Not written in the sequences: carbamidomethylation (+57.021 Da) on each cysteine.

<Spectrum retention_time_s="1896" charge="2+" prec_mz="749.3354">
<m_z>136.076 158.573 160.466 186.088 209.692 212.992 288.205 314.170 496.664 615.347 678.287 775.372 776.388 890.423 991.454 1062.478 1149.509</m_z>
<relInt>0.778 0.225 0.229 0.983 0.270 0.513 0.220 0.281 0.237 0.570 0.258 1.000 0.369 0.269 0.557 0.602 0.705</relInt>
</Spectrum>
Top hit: ANYSATDCPTEIR, firm
Modifications: only the fixed ones
Chemical formula: C61H96N18O24S
Monoisotopic mass: 1496.6566 Da
Precursor error: -0.2 ppm
Cleavages seen: 7 of 12
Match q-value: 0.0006
Protein's organism: Acinetobacter junii
Order not shown by the fragments: A1-N2, T6-D7, P9-E11, I12-R13
Labelled peaks:
immonium Y 136.076
b2 186.088
y2 288.205
y5 615.347
y6 775.372
y8 991.454
y9 1062.478
y10 1149.509

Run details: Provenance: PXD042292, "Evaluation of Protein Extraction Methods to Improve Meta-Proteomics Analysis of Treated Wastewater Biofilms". The study compares protein extraction methods for metaproteomics of reclaimed water biofilms. Six methods (B-PER, RIPA, PreOmics, SDS, AllPrep, Urea) were tested on a mixed culture of four bacteria, and the best four were then applied to non-chlorinated and chlorinated treated wastewater effluent biofilms. Protease for the digest: trypsin. Mass spectrometer used: Q Exactive HF.